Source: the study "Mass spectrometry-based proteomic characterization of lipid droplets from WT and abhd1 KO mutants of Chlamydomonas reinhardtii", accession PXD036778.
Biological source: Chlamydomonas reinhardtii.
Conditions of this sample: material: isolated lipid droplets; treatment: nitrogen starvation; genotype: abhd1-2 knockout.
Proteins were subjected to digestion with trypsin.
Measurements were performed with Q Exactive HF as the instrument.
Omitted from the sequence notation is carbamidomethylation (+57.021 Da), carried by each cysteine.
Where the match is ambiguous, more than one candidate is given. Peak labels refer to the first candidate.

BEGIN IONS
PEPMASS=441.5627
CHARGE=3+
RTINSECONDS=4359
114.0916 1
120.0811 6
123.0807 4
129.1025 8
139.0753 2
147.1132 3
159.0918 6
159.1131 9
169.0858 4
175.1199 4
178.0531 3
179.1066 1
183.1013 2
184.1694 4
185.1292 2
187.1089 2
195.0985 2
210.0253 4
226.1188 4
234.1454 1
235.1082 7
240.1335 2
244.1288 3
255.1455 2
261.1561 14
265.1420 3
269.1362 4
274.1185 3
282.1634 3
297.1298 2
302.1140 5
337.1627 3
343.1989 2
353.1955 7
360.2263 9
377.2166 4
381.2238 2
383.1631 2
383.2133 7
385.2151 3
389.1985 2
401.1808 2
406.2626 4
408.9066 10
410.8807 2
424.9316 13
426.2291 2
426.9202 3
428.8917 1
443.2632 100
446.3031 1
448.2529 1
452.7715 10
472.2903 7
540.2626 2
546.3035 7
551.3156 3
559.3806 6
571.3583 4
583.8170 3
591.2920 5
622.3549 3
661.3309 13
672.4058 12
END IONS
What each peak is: 147.1132 y1 +K | 261.1561 y2 +N | 360.2263 y3 +V | 546.3035 y4 +W | 661.3309 y5 +D | 187.1089 b2 +SV | 389.1985 b7^2 | 129.1025 y1-18 | 244.1288 y2-17 | 343.1989 y3-17 | 265.1420 y4-17^2 | 426.2291 b4-18 | 159.1131 a2 | 401.1808 int. DWV | 120.0811 Imm-F | 159.0918 Imm-W
Peptide: SVKEFADWVNK, 0.99
PTMs: none
Calculated monoisotopic mass: 1321.6667 Da
Measured neutral mass: 1321.666 Da
Order taken from the database: S1-V2, K3-A6